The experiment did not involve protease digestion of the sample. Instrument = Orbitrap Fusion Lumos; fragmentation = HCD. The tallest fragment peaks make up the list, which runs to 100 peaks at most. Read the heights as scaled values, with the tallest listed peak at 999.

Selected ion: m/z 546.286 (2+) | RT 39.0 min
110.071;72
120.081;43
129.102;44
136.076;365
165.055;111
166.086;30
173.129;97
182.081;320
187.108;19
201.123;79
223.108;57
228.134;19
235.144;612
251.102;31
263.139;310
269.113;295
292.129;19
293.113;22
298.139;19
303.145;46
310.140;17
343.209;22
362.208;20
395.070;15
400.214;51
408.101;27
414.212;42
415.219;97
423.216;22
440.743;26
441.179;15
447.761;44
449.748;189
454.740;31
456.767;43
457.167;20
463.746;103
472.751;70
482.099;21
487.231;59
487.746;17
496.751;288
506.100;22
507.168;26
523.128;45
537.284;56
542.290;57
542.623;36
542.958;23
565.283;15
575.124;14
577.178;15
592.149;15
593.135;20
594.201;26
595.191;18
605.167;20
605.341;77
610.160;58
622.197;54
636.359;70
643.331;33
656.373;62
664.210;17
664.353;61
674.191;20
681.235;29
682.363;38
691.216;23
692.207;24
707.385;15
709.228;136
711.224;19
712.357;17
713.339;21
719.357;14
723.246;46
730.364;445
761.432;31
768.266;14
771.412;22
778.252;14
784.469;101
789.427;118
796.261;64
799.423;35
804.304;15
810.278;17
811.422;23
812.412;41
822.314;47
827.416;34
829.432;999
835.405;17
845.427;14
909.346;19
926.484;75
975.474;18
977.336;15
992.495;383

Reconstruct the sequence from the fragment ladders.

Given a precursor m/z of 546.286 and a charge of 2+, the neutral mass equals 1090.557 Da.

Stepping through the y ions from the C-terminus, beginning from water plus a proton (19.018):
y1 166.086: +147.068 = F
y2 303.145: +137.059 = H
y4 487.231: +184.086 = a gap consistent with P + S
y5 643.331: +156.100 = R
y6 730.364: +87.033 = S
y7 829.432: +99.068 = V
y8 992.495: +163.063 = Y
Last y ion to whole peptide (MH+): 99.07 = V

b ladder from the N-terminus, baseline proton = 1.007:
b2 263.139: +262.132 = a gap consistent with V + Y
b3 362.208: +99.069 = V
b5 605.341: +243.133 = a gap consistent with D + K, or R + S
b7 789.427: +184.086 = a gap consistent with P + S
b8 926.484: +137.057 = H
(MH+ - H2O) less the final b ion: 147.07 = F

The steps fix VYVSR<184.086>HF, where a mass stands for residues that they leave open.

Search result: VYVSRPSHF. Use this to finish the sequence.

PS accounts for the 184.086 gap (calc. 184.085).
Whole peptide: calculated 1090.556 Da, measured 1090.557.

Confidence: 99%
Ion assignments: 166.086: y1; 303.145: y2; 487.231: y4; 643.331: y5; 730.364: y6; 829.432: y7; 415.219: y7++; 992.495: y8; 496.751: y8++; 263.139: b2; 362.208: b3; 605.341: b5; 789.427: b7; 926.484: b8; 463.746: b8++; 712.357: y6-H2O; 713.339: y6-NH3; 811.422: y7-H2O; 812.412: y7-NH3; 975.474: y8-NH3; 487.746: y8-H2O++; 771.412: b7-H2O; 454.740: b8-H2O++; 235.144: a2; 761.432: a7; 537.284: p-H2O++; 187.108: int. VS; 343.209: int. VSR; 110.071: imm(H); 120.081: imm(F); 136.076: imm(Y)